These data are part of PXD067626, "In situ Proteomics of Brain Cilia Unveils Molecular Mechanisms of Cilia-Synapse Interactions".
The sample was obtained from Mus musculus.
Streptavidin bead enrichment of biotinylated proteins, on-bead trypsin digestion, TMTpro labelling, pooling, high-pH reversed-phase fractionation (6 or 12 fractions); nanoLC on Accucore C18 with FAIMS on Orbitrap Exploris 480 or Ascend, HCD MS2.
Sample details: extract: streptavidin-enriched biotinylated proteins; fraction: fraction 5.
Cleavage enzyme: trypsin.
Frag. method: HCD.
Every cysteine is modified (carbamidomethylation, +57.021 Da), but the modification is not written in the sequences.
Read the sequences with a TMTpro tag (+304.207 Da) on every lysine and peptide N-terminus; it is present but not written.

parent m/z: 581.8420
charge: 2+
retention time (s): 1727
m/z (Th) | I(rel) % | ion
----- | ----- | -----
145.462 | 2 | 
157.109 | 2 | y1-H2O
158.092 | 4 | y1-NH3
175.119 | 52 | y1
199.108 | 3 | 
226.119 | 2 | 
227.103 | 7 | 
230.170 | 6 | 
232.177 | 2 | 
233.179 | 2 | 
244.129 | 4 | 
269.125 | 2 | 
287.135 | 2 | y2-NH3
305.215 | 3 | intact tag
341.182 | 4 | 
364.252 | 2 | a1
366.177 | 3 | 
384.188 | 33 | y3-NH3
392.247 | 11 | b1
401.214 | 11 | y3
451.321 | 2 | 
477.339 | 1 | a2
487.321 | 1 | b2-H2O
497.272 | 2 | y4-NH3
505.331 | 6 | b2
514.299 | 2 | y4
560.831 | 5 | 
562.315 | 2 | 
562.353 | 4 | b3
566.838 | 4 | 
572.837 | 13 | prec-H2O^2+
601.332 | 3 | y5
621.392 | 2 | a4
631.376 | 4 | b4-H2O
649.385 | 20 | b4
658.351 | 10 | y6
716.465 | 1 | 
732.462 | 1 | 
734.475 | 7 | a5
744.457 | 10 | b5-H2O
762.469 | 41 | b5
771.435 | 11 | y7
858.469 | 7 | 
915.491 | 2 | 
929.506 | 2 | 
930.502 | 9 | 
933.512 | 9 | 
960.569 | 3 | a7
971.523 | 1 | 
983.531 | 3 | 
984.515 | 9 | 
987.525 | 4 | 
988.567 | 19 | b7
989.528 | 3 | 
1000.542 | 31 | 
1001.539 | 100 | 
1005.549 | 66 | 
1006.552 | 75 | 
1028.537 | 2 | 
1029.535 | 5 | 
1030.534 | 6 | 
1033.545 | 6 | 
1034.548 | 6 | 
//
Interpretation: SIGSLPER (confident)
Monoisotopic mass: 1161.6678 Da
Precursor error: +1.4 ppm
Bond coverage: 6 of 7
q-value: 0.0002
Species: Mus musculus